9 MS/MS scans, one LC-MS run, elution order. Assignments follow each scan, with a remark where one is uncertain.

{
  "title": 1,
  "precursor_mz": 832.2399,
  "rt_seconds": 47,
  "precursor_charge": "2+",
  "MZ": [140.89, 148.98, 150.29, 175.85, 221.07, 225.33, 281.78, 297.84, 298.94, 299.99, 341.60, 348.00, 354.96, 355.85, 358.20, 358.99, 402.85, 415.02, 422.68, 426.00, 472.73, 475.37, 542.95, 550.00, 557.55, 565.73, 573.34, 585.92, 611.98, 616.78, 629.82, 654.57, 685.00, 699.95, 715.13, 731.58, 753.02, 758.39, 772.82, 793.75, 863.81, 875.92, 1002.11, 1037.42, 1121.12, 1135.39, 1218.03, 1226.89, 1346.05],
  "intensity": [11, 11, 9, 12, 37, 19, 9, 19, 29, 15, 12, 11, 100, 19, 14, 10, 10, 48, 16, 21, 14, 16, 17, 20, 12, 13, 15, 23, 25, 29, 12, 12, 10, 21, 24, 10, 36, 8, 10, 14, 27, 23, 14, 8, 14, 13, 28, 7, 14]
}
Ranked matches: none found

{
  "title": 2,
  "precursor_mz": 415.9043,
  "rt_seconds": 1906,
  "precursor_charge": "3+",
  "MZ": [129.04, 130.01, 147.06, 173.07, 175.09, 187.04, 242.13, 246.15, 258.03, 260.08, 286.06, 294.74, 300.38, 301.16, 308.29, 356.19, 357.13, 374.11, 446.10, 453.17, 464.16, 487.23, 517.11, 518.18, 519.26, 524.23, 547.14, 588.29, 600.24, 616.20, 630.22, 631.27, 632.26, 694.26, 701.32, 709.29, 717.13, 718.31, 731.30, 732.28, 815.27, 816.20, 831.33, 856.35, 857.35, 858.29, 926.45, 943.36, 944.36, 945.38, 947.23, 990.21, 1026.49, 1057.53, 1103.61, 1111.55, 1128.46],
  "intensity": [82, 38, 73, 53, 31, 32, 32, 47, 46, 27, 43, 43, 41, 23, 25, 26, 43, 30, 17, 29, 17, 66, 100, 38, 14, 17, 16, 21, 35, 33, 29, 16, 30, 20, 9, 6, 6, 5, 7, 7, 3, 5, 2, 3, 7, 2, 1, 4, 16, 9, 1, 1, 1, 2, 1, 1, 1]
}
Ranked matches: no reliable match

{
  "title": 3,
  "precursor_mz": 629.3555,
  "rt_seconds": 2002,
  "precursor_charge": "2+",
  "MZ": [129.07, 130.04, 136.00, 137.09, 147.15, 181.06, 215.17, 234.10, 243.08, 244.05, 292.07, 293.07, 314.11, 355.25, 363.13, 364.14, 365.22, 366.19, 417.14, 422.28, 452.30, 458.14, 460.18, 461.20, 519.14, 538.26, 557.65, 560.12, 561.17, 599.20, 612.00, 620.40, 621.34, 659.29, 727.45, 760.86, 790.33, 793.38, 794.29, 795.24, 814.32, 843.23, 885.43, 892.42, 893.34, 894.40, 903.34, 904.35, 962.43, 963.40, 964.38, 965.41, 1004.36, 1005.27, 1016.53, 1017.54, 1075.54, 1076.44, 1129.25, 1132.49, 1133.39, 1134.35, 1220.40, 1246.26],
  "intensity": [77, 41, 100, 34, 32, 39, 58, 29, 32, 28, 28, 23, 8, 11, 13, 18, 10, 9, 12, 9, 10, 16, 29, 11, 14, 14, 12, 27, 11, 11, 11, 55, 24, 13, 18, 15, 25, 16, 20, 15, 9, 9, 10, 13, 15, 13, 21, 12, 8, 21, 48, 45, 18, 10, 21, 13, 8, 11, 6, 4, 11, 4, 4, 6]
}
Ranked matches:
* KLLTNEVPESK	0.90
Formula: C55H96N14O19 | Error: -0.9 ppm | Cleavages seen: 6 of 10 | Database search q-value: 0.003 | Source protein: ATP-dependent DNA helicase (LOC121394460, A0A8J1KZ62) | Position in protein: 247-257
Annotated peaks:
- 129.07: y1-H2O
- 147.15: y1
- 234.10: y2
- 355.25: b3
- 363.13: y3
- 452.30: y8(2+)
- 460.18: y4
- 461.20: y4+i
- 620.40: p-H2O(2+)
- 885.43: y8-H2O
- 903.34: y8
- 904.35: y8+i
- 1016.53: y9
- 1017.54: y9+i

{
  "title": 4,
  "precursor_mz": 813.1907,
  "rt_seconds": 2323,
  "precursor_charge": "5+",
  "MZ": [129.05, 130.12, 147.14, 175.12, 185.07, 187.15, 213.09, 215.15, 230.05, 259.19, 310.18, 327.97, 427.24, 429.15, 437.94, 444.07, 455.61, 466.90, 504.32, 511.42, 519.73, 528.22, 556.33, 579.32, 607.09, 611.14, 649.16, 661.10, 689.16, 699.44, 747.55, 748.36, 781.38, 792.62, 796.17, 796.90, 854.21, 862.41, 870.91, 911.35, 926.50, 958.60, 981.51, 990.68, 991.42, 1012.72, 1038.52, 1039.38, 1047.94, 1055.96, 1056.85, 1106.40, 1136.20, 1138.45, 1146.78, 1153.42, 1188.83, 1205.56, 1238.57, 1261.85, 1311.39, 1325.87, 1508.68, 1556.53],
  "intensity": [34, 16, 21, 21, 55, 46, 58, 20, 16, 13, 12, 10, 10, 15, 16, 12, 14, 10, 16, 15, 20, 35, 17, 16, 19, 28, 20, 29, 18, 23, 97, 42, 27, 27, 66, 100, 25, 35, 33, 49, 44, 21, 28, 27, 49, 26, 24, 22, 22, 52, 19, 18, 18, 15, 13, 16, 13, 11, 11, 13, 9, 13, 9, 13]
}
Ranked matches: no confident match

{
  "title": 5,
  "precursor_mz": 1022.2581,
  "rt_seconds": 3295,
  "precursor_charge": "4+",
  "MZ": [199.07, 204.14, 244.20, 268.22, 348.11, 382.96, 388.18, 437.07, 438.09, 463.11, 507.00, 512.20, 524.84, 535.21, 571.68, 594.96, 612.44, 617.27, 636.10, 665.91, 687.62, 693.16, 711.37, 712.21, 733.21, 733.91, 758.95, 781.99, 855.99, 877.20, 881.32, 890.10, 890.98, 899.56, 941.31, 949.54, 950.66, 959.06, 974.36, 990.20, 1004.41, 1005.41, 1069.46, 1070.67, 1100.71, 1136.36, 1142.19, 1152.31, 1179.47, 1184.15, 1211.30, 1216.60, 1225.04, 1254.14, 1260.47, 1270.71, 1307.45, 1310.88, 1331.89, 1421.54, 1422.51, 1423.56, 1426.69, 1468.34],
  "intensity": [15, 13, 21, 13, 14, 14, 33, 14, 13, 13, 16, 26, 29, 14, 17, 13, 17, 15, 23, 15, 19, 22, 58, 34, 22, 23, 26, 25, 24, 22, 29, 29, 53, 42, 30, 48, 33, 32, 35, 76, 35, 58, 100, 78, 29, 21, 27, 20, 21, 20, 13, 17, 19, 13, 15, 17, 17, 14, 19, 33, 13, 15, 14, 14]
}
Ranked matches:
* SSAHEIKDLHDNFTDSVLQPTISQPNQNSVAVSHPSGK isolated at M+1	0.90
Formula: C174H274N52O62 | Cleavages seen: 14 of 37
Annotated peaks:
- 204.14: y2
- 382.96: b4
- 388.18: y4
- 512.20: b5
- 617.27: b11(2+)
- 711.37: y7
- 712.21: y7+i
- 855.99: b15(2+)
- 881.32: y9
- 899.56: b16(2+)
- 959.06: b26(3+)
- 974.36: y19(2+)
- 1005.41: b18(2+)
- 1069.46: b19(2+)
- 1225.04: b22(2+)
- 1307.45: y13-NH3
- 1421.54: y14
- 1422.51: y14+i
- 1426.69: y27(2+)

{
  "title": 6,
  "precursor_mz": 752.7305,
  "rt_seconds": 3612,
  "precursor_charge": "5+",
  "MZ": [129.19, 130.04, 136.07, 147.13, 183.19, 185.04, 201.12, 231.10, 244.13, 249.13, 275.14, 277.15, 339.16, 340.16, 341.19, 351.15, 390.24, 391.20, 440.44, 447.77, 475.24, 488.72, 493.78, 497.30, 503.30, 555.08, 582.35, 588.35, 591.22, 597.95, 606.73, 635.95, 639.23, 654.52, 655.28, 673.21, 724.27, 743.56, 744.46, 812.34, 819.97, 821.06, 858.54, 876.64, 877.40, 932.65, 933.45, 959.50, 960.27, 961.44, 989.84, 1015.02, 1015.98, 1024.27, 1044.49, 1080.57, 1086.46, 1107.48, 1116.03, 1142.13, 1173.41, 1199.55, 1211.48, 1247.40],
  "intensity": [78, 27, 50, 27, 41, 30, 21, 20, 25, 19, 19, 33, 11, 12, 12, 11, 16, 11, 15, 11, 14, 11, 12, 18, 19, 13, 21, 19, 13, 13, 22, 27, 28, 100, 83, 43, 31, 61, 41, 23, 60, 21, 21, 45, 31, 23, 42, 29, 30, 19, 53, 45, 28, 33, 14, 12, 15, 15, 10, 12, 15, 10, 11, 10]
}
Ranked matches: no reliable match

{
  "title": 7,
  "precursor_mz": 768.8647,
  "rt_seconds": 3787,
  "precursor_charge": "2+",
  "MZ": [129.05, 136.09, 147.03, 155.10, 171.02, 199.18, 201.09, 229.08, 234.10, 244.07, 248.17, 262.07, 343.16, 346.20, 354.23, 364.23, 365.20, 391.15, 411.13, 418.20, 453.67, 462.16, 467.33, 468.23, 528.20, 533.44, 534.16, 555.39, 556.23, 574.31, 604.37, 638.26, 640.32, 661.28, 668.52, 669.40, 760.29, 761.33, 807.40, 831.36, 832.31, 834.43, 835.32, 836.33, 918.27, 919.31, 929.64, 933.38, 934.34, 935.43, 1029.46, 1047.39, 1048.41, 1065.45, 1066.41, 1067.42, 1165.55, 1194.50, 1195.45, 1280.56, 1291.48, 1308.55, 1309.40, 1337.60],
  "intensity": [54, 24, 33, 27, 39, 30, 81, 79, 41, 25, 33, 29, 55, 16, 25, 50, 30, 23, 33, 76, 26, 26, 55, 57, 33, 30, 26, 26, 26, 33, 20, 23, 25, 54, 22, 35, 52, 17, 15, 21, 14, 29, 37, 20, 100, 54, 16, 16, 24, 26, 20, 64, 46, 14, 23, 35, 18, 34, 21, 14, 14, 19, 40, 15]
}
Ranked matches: no reliable match

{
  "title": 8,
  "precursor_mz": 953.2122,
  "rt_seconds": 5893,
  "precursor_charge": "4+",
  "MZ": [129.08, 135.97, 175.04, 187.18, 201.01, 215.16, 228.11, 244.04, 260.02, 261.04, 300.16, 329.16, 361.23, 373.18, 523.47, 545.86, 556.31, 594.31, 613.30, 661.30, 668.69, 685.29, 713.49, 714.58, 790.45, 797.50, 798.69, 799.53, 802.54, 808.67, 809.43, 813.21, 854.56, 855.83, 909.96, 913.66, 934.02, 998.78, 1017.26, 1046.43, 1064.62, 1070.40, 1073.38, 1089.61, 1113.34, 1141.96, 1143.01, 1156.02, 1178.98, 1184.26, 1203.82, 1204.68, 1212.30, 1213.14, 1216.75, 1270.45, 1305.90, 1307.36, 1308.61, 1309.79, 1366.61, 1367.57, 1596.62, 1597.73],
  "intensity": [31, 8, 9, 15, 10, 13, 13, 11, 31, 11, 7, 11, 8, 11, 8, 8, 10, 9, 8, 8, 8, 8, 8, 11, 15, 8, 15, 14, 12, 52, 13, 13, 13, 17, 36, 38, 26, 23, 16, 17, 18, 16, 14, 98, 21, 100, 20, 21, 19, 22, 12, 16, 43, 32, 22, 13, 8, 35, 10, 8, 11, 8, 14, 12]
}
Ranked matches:
* VQTPDMTTQEAANPPDTAMTLPSDSVINAHAIMTLK	0.90
Formula: C161H265N43O57S3 | Error: -3.3 ppm | Cleavages seen: 8 of 35 | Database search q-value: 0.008 | Source protein: Leucine-rich repeat-containing protein 40 (lrrc40, Q6GPJ5) | Position in protein: 370-405
Annotated peaks:
- 129.08: y1-H2O
- 228.11: b2
- 260.02: y2
- 329.16: b3
- 361.23: y3
- 523.47: b5-H2O
- 556.31: y10(2+)
- 808.67: y23(3+)
- 998.78: y9 or y19-NH3(2+)
- 1113.34: b10-H2O
- 1156.02: b22(2+)
- 1212.30: y23(2+)
- 1596.62: y15
- 1597.73: y15+i

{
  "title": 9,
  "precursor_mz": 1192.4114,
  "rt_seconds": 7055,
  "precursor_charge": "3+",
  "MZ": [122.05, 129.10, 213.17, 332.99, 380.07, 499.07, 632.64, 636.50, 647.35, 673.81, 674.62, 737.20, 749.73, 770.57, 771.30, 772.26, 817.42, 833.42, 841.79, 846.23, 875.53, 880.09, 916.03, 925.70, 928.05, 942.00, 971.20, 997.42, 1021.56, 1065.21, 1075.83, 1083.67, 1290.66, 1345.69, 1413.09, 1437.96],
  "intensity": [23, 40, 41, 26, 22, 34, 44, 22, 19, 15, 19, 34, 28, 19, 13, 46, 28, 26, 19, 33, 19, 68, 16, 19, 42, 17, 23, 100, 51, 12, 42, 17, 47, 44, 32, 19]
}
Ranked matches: no confident match

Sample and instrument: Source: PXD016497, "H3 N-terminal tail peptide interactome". Taxon: Xenopus laevis. The sample: material: egg extract; extract: biotinylated H3.3 N-terminal tail peptide pull-down, streptavidin beads. Digestion was done with trypsin. Data were collected with HCD fragmentation on Orbitrap Fusion. MS2 resolution: low (0.5 m/z tolerance).